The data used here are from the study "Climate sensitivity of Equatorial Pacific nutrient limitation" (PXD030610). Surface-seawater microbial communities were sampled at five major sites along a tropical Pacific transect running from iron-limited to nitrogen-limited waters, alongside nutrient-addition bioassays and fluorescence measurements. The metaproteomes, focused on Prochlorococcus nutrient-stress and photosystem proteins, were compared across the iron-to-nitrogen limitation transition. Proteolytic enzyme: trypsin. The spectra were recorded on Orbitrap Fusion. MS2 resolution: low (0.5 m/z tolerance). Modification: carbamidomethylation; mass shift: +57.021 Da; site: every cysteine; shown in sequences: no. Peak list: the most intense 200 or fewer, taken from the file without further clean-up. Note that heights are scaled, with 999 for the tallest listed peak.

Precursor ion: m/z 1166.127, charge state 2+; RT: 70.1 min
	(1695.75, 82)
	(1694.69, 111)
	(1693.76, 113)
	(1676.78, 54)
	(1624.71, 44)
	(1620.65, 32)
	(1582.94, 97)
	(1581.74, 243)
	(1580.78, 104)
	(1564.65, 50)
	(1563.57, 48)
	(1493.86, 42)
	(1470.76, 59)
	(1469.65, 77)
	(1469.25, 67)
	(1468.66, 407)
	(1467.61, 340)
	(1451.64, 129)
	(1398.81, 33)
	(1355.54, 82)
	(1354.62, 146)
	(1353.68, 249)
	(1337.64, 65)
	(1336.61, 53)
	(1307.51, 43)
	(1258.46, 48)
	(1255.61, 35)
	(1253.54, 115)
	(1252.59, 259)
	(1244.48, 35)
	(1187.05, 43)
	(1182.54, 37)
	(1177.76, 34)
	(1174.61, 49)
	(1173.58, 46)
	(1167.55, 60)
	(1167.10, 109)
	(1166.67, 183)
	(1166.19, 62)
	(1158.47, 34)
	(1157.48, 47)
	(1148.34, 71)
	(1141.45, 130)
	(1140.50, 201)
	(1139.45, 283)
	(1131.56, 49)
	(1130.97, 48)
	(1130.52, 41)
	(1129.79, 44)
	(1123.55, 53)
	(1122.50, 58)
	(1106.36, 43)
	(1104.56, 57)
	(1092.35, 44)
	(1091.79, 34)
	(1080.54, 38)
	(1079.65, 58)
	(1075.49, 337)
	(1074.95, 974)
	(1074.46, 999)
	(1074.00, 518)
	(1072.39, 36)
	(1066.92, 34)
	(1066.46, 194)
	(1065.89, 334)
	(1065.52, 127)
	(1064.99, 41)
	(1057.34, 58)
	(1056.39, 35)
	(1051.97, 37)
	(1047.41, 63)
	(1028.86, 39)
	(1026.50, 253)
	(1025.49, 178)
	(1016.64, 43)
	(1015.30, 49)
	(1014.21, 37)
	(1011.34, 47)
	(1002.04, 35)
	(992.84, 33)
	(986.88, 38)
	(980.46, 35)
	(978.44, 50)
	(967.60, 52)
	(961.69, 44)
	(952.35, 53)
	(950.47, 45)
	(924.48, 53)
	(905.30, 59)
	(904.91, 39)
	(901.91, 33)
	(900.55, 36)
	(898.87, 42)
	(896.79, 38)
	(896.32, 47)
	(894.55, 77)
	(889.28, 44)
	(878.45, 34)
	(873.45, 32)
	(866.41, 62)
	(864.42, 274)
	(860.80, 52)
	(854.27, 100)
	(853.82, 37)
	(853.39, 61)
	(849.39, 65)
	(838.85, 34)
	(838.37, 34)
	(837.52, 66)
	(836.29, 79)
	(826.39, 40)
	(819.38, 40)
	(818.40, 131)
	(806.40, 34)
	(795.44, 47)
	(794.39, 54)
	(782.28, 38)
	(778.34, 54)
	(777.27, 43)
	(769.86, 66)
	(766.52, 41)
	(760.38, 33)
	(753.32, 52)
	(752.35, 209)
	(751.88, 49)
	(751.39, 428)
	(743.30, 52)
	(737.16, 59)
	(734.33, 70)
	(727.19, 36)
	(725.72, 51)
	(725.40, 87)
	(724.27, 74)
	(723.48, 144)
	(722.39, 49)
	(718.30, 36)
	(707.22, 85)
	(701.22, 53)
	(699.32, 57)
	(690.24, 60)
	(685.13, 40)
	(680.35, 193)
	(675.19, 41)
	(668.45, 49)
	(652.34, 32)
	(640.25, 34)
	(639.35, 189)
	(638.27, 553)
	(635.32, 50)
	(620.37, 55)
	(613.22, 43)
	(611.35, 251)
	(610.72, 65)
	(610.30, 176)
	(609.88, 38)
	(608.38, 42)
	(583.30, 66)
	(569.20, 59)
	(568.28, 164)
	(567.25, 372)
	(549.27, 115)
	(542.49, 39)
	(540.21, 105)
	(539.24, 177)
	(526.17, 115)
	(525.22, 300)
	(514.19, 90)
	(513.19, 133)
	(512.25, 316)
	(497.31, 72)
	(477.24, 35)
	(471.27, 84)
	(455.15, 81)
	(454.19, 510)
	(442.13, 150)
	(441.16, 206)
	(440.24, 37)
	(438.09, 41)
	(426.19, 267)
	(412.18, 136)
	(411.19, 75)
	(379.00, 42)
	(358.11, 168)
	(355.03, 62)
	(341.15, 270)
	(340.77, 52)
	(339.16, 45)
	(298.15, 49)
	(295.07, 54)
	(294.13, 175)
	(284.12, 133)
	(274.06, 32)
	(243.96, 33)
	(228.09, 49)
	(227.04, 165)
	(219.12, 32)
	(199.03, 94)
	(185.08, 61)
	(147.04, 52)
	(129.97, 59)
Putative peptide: ALPEGGIIINTLNGDQNVAFFK
Confidence: 0.99
Other contenders: none in contention
Elemental formula: C106H167N27O32
Monoisotopic mass: 2330.2270 Da
Explained intensity: 34%
Bond coverage: 17 of 21
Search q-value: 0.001
Measured neutral mass: 2330.239 Da
Residues whose order the peaks leave open: A1-L2, P3-E4, G14-D15
Identified fragments: y1 = 147.04 | b2 = 185.08 | y2 = 294.13 | b4 = 411.19 | a5 = 440.24 | y3 = 441.16 | a6 = 497.31 | y4 = 512.25 | y4 13C = 513.19 | b6 = 525.22 | b6 13C = 526.17 | a7 = 610.30 | y5 = 611.35 | b7-H2O = 620.37 | b7 = 638.27 | b7 13C = 639.35 | a8 = 723.48 | y6 = 725.40 | b8 = 751.39 | y7 = 853.39 | b9 = 864.42 | b10 = 978.44 | y9 = 1025.49 | y20 2+ = 1074.46 | b11 = 1079.65 | b11 13C = 1080.54 | y10-NH3 = 1122.50 | y10 = 1139.45 | y10 13C = 1140.50 | b12-H2O = 1174.61 | y11 = 1252.59 | y11 13C = 1253.54 | y12-NH3 = 1336.61 | y12 = 1353.68 | y12 13C = 1354.62 | y13 = 1467.61 | y14 = 1580.78 | y15-NH3 = 1676.78 | y15 = 1693.76 | y15 13C = 1694.69